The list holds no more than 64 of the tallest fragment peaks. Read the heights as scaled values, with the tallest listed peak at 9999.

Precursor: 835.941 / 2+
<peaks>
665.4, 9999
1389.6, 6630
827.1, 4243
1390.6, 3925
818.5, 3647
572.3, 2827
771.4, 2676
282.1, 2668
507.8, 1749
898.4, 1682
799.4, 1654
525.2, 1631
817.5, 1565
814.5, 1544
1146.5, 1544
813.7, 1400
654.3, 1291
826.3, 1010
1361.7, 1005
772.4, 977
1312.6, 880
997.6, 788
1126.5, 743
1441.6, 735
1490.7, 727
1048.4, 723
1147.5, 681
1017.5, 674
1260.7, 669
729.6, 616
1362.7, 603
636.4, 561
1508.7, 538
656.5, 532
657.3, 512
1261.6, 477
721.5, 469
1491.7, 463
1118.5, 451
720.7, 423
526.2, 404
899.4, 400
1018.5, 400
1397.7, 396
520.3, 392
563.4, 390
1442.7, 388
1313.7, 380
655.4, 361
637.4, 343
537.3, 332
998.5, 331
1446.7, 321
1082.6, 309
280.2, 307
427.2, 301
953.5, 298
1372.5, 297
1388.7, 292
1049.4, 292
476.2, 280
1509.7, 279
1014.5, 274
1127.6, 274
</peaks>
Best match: LVEGEEVVR[+6.0201]ENETR[+6.0201]
Conf.: 0.99
Modifications: a heavy SILAC label on R9 and a heavy SILAC label on R14; Formula: C56[13C]12H115N21O27; Bonds covered: 8 of 13; Protein's organism: Homo sapiens; Order not shown by the fragments: L1-E3, G4-E5, V7-R9
Labelled peaks: y(2) (282.1), y(8)^2 (507.8), y(4) (525.2), y(4) isotope (526.2), y(9)^2 (572.3), y(5) (654.3), y(5) isotope (655.4), b(6) (657.3), y(11)^2 (665.4), y(6)-17 (799.4), p-18^2 (827.1), y(7)-17 (898.4), y(7)-17 isotope (899.4), y(8)-17 (997.6), y(8)-17 isotope (998.5), y(8) (1014.5), b(9) (1017.5), b(9) isotope (1018.5), a(10) (1118.5), y(9)-17 (1126.5), y(9)-17 isotope (1127.6), b(10) (1146.5), b(10) isotope (1147.5), b(11) (1260.7), b(11) isotope (1261.6), y(11)-17 (1312.6), y(11)-17 isotope (1313.7), a(12) (1361.7), b(12)-17 (1372.5), b(12) (1389.6), b(12) isotope (1390.6), y(12)-17 (1441.6), y(12)-17 isotope (1442.7), b(13) (1490.7), b(13) isotope (1491.7)

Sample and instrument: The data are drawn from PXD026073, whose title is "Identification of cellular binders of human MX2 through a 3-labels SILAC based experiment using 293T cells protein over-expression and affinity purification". The biological source of the sample is Homo sapiens. Sample details: strain: 293T; material: cell lysate; extract: streptavidin affinity purification. Proteins were subjected to digestion with trypsin. Run on LTQ Orbitrap Velos. Low-resolution MS/MS; allow 0.5 m/z on fragment masses.